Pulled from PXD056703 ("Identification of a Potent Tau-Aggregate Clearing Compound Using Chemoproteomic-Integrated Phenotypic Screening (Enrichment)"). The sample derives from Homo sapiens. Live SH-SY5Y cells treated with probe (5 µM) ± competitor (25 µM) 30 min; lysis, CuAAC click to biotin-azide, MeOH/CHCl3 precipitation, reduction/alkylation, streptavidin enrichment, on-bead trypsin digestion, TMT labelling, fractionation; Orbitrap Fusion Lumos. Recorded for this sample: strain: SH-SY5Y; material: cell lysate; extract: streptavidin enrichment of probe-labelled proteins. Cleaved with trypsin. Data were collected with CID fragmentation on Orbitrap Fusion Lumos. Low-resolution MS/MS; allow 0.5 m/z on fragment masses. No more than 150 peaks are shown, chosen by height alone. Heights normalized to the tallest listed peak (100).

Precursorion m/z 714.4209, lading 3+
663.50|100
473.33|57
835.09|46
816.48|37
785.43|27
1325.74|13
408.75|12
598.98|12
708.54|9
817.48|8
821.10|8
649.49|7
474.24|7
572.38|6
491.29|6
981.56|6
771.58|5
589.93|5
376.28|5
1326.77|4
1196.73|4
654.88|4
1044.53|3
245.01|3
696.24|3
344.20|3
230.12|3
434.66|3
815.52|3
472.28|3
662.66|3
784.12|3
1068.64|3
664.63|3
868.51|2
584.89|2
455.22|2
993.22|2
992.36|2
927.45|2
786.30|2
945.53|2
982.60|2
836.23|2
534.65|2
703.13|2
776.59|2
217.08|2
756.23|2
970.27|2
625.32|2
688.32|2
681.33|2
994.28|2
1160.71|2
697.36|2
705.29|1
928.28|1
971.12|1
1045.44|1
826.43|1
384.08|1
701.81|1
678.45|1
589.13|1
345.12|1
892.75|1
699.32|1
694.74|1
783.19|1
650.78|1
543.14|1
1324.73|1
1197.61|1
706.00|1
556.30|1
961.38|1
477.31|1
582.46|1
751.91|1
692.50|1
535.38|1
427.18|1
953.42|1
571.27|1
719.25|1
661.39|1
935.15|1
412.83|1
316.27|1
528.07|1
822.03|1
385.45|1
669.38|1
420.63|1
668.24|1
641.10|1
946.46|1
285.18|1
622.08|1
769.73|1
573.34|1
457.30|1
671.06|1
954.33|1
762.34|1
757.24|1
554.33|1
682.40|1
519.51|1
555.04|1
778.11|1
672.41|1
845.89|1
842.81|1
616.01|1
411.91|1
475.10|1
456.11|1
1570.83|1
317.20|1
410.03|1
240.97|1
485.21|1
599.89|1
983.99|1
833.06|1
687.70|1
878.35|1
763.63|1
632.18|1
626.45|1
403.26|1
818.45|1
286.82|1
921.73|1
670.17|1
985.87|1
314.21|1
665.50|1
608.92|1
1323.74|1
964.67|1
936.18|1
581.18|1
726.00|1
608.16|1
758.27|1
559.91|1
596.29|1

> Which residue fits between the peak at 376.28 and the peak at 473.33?
A residue mass of 97.05, that of proline (P), matches the observed gap of 97.05.

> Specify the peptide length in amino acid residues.
The peptide has 15 residues.

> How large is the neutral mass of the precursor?
Result 2140.241 Da; calc: (m/z − 1.00728) × 3.

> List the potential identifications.
(tmt)-ARPNTVISQEPFVPK(tmt)
Confidence: 0.99

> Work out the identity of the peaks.
y1 = 376.28, y5++ = 408.75, y2 = 473.33, y2 13C = 474.24, b7++ = 491.29, y3 = 572.38, y3 13C = 573.34, b9-H2O++ = 589.93, b9++ = 598.98, b10++ = 663.50, precursor-H2O+++ = 708.54, b12++ or y12-H2O++ = 785.43, y5 = 816.48, y5 13C = 817.48, b13++ = 835.09, b6 = 868.51, b7 = 981.56, b7 13C = 982.60, b8 = 1068.64, b9 = 1196.73, b9 13C = 1197.61, b10 = 1325.74, b10 13C = 1326.77

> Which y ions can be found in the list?
y1, y2, y3 and y5.

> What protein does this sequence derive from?
Targeting protein for Xklp2 (TPX2, Q9ULW0), residues 627 to 641.

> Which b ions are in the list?
b6, b7, b8, b9, b10 and b13.